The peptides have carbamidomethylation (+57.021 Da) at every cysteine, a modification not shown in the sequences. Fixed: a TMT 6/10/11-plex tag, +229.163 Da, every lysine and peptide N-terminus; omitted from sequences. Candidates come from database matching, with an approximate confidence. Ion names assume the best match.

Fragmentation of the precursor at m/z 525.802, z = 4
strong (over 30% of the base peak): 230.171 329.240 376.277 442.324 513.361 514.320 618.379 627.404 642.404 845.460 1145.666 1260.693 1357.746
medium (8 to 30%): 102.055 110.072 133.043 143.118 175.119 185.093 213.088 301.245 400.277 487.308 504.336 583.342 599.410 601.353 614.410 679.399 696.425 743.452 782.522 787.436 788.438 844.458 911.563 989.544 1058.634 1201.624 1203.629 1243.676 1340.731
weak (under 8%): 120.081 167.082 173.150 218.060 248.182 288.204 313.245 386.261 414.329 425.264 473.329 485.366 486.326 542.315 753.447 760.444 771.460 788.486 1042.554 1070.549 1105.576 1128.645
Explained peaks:
* 102.055 = Imm-E
* 110.072 = Imm-H
* 120.081 = Imm-F
* 175.119 = y1
* 185.093 = internal-PD-CO
* 213.088 = internal-PD
* 230.171 = tag ion
* 288.204 = y2
* 301.245 = a1
* 329.240 = b1
* 414.329 = a2
* 425.264 = y3
* 442.324 = b2
* 485.366 = a3
* 487.308 = internal-EK
* 513.361 = b3
* 614.410 = a4
* 642.404 = b4
* 743.452 = b5
* 782.522 = y4
* 911.563 = y5
* 1058.634 = y6
* 1128.645 = y7-NH3
* 1145.666 = y7
* 1243.676 = y8-NH3
* 1260.693 = y8
* 1340.731 = y9-NH3
* 1357.746 = y9
Peptide candidates:
1. VLAETPDSFEKHIR	0.99
Mods: only the fixed ones | Formula: C89[13C]8H156N22[15N]2O27 | Calculated monoisotopic mass: 2099.1781 Da | Share of listed intensity explained: 59% | Backbone bonds with an ion: 13 of 13 | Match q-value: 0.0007 | Measured neutral mass: 2099.179 Da

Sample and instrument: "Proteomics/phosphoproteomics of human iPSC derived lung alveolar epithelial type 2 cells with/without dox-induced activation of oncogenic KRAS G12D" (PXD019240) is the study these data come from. This sample is of Homo sapiens origin. Protease for the digest: trypsin. Analysis was carried out on Q Exactive HF-X. Fragment m/z values are singly charged equivalents where a charge could be assigned, and as recorded otherwise.